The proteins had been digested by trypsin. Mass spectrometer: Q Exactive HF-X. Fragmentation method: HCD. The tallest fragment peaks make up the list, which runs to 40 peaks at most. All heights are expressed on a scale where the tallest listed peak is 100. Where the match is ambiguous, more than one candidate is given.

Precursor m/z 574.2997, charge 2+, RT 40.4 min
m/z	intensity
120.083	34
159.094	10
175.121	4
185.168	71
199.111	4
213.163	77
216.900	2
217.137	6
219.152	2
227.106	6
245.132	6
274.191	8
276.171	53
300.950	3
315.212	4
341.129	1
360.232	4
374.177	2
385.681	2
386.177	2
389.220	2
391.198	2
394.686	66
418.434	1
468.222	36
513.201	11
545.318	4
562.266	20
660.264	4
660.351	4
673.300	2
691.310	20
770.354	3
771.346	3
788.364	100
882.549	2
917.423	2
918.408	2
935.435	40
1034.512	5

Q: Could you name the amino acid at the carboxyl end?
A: Arginine (R).

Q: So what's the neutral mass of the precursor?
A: 1146.585 Da, where the mass equals 2 times (m/z − 1.00728).

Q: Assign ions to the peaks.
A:
788.36 → y7+
213.16 → b2+
185.17 → a2+
394.69 → y7++
276.17 → y2+
935.44 → y8+
468.22 → y8++
120.08 → Imm-F
691.31 → y6+
562.27 → y5+
513.20 → int. PEGND
217.14 → int. FP-CO
227.11 → int. PE
245.13 → int. FP
1034.51 → y9+
360.23 → b3+
175.12 → y1+
199.11 → int. PE-CO
770.35 → y7-H2O+
374.18 → int. FPE
673.30 → y6-H2O+
385.68 → y7-H2O++
918.41 → y8-NH3+
917.42 → y8-H2O+
391.20 → y3+

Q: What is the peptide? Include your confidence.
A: IVFPEGNDTR
Certainty: 99%

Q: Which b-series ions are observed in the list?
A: b2 and b3.

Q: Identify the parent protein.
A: Phosphate acetyltransferase (pta, A0A1D2L2U4, Brochothrix thermosphacta), residues 19 to 28.